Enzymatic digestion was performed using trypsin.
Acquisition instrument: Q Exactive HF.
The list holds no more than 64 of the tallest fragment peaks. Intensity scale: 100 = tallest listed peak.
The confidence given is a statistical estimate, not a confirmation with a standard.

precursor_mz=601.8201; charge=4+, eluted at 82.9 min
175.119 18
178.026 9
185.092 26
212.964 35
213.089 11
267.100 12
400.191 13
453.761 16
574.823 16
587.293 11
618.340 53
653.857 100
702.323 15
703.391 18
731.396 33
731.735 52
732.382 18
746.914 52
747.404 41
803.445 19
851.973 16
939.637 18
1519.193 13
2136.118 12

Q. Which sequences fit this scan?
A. DPGERFPLSVASIEYLDALRR (very strong, 99%)

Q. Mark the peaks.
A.
653.86: y11++
618.34: y10++
746.91: y13++
731.74: y19+++ iso1
731.40: y19+++
185.09: a2
803.45: y14++
175.12: y1
703.39: y12++
851.97: y15++
574.82: y9++
453.76: y7++
702.32: b6
400.19: b7++
213.09: b2
587.29: int(PGERF)

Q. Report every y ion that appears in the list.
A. y1, y7, y9, y10, y11, y12, y13, y14, y15 and y19.